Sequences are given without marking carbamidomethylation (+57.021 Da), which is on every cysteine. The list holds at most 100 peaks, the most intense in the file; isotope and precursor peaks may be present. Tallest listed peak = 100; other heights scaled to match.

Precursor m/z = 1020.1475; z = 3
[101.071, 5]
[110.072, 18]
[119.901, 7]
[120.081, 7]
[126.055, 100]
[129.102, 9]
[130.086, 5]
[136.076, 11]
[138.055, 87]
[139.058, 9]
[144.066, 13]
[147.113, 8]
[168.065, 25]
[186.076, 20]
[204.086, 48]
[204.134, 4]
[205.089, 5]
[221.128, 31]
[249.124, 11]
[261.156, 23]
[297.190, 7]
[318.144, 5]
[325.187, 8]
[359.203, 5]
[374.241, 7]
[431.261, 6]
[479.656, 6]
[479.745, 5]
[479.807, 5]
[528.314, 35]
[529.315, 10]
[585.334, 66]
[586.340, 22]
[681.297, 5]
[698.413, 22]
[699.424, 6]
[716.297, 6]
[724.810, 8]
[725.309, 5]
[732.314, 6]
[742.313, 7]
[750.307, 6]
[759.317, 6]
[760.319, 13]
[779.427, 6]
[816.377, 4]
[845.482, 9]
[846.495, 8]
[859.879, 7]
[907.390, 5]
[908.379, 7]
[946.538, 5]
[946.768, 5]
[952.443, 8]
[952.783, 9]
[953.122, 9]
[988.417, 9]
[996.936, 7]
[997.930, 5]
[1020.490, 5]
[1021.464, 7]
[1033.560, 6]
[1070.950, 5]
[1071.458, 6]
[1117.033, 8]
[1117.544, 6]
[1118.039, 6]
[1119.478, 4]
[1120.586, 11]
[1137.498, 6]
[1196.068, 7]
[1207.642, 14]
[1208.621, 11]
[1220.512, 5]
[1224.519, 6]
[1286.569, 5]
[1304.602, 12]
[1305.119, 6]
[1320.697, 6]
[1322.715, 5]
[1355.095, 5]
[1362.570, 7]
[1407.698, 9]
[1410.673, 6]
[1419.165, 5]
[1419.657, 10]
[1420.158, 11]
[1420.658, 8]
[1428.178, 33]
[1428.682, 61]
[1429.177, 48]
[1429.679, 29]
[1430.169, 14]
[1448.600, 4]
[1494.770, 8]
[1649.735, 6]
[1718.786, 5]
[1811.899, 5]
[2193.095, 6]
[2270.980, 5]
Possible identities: {"TFSEGTHFTESHSSLSSSTFLGPGLGGK with O-linked sugar of composition HexNAc1 (+203.079 Da); the site is not settled": "90%"}
Peak identities: 138.06 = oxonium HexNAc fragment, 585.33 = y7, 1428.68 = Y0²⁺ iso1, 1429.18 = Y0²⁺ iso2, 204.09 = oxonium HexNAc, 528.31 = y6, 1428.18 = Y0²⁺, 221.13 = a2, 1429.68 = Y0²⁺ iso3, 168.07 = oxonium HexNAc-2H2O, 261.16 = y3, 586.34 = y7 iso1, 698.41 = y8, 186.08 = oxonium HexNAc-H2O, 110.07 = H immonium, 1207.64 = y13, 760.32 = b7, 144.07 = oxonium HexNAc fragment, 1120.59 = y12, 249.12 = b2, 529.32 = y6 iso1, 845.48 = y9, 129.10 = y1-H2O, 953.12 = Y0³⁺ iso2, 139.06 = oxonium HexNAc fragment iso1, 952.78 = Y0³⁺ iso1, 147.11 = y1, 1494.77 = y16, 724.81 = b13²⁺, 325.19 = int LGPG, 952.44 = Y0³⁺, 1117.03 = y22²⁺, 374.24 = y4, 996.94 = b19-H2O²⁺, 120.08 = F immonium, 1196.07 = y24²⁺, 742.31 = b7-H2O, 431.26 = y5, 1137.50 = b10, 1033.56 = y11, 1224.52 = b11, 759.32 = b14-H2O²⁺, 1320.70 = y14, 946.54 = y10, 130.09 = y1-NH3, 725.31 = b13²⁺ iso1, 205.09 = oxonium HexNAc iso1, 318.14 = b3-H2O, 2270.98 = b21, 907.39 = b8, 681.30 = b12²⁺, 1448.60 = b13, 1119.48 = b10-H2O, 204.13 = y2

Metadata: The sample was prepared from Homo sapiens. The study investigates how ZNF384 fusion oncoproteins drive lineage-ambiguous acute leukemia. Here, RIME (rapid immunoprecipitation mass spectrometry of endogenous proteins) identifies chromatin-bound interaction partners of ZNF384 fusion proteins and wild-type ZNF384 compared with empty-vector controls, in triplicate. Cleaved with trypsin. Note that the data were acquired on Q Exactive with HCD fragmentation.